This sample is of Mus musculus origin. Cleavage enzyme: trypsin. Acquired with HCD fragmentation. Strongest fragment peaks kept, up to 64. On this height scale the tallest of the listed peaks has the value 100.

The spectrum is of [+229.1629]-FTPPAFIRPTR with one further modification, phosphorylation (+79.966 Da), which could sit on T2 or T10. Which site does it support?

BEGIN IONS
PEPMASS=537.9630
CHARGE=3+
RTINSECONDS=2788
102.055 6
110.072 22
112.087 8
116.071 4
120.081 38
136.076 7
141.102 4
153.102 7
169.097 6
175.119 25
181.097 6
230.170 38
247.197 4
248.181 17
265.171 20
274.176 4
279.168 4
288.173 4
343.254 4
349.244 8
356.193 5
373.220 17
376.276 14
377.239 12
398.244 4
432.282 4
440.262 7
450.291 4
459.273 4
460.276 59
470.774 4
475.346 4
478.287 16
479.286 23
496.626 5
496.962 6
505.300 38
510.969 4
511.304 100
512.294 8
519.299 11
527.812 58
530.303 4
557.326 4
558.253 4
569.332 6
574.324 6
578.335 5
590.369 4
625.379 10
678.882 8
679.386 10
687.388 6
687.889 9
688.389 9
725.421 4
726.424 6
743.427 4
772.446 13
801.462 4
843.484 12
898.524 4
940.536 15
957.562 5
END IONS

When tested against y3 at 373.220, y8++ at 479.286 and y9++ at 527.812, the placement at T2 holds and the placement at T10 does not. T2 bears the modification, and the peptide is [+229.1629]-FT[+79.9663]PPAFIRPTR.

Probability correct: 0.99
Assignments:
112.087 imm(R-NH3)
120.081 imm(F)
141.102 internal-PA-CO
169.097 internal-PA
175.119 y1
230.170 cleaved tag
349.244 a1
356.193 y3-NH3
373.220 y3
377.239 b1
460.276 b2-H3PO4
470.774 y8-NH3++
479.286 y8++
505.300 p-H3PO4+++
512.294 y4-NH3
519.299 y9-NH3++
527.812 y9++
557.326 b3-H3PO4
558.253 b2
569.332 y10-H3PO4++
625.379 y5-NH3
725.421 b5-H3PO4
772.446 y6-NH3
843.484 y7-NH3
940.536 y8-NH3
957.562 y8